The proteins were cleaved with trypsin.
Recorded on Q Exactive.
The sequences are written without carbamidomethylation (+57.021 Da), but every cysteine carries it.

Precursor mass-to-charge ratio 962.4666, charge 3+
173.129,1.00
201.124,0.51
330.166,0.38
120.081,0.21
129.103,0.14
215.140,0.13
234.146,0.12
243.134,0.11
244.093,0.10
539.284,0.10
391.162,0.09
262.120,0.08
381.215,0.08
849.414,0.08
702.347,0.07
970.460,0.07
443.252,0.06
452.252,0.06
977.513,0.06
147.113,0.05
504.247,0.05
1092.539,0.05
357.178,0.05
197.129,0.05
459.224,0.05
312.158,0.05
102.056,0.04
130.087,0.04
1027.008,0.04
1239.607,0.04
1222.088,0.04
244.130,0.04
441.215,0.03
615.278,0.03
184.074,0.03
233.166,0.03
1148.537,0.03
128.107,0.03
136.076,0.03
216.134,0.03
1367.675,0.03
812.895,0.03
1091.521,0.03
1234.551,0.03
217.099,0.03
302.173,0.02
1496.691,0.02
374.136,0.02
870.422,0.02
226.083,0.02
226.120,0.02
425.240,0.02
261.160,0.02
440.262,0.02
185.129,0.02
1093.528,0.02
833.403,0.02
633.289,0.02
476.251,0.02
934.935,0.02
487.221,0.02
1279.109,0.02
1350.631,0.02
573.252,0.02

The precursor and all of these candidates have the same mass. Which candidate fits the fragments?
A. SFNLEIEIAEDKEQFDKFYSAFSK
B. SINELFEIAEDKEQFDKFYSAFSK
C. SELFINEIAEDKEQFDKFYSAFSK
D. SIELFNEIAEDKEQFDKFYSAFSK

D; SIELFNEIAEDKEQFDKFYSAFSK. Matched ions (b and y): 19 for A, 20 for B, 21 for C and 24 for D.

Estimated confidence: high, 99%
Assigned peaks: 173.129 = a2 | 201.124 = b2 | 330.166 = b3 | 120.081 = imm. F | 129.103 = y1-H2O | 215.140 = internal IE-CO | 234.146 = y2 | 243.134 = internal IE | 244.093 = internal NE | 539.284 = y5 | 391.162 = internal FNE | 262.120 = internal FN | 381.215 = y3 | 849.414 = y7 | 702.347 = y6 | 970.460 = y16++ | 443.252 = b4 | 452.252 = y4 | 977.513 = y8 | 147.113 = y1 | 504.247 = internal ELFN | 1092.539 = y9 | 357.178 = internal NEI | 312.158 = b3-H2O | 102.056 = imm. E | 130.087 = y1-NH3 | 1027.008 = y17++ | 1239.607 = y10 | 1222.088 = y20++ | 244.130 = internal DK | 233.166 = internal LF-CO | 1148.537 = y19++ | 136.076 = imm. Y | 216.134 = y2-H2O | 1367.675 = y11 | 812.895 = y13++ | 1091.521 = y18++ | 302.173 = a3 | 1496.691 = y12 | 870.422 = y14++ | 226.083 = internal NE-H2O | 425.240 = b4-H2O | 261.160 = internal LF | 185.129 = internal IA | 833.403 = b7 | 934.935 = y15++ | 1350.631 = y11-NH3